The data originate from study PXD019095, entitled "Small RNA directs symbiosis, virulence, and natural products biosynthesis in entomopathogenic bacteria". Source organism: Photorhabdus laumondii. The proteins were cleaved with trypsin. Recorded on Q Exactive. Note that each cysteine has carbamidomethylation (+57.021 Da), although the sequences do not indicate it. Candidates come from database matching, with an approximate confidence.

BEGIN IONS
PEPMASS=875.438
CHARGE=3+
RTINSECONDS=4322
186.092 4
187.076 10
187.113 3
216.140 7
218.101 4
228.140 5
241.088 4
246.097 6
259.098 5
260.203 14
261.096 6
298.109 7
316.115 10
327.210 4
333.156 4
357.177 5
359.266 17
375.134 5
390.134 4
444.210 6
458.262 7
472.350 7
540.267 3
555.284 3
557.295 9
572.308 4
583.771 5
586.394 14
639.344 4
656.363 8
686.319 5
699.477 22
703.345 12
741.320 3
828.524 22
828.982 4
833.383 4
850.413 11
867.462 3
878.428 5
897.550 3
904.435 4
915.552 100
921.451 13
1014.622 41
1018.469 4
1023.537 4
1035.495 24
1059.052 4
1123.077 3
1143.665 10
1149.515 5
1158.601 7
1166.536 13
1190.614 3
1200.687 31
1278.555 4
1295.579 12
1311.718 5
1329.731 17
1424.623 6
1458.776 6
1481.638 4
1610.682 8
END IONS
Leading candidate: SKLENMFANMEEGEVSELNIVLK (high)
Calculated monoisotopic mass: 2623.2873 Da; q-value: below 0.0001
What each peak is: {"359.27": "y3", "472.35": "y4", "586.39": "y5", "699.48": "y6", "828.52": "y7", "915.55": "y8", "1014.62": "y9", "1143.67": "y10", "1200.69": "y11", "1329.73": "y12", "1458.78": "y13", "458.26": "b4", "572.31": "b5", "703.35": "b6", "850.41": "b7", "921.45": "b8", "1035.50": "b9", "1166.54": "b10", "583.77": "b10 2+", "1295.58": "b11", "1424.62": "b12", "1481.64": "b13", "741.32": "b13 2+", "1610.68": "b14", "897.55": "y8-H2O", "1311.72": "y12-H2O", "656.36": "y12-H2O 2+", "555.28": "b5-NH3", "686.32": "b6-NH3", "833.38": "b7-NH3", "1018.47": "b9-NH3", "1149.52": "b10-NH3", "1278.56": "b11-NH3", "298.11": "int EEG-H2O", "316.12": "int EEG", "333.16": "int FAN", "357.18": "int LEN", "375.13": "int ENM", "390.13": "int MEE", "444.21": "int SELN"}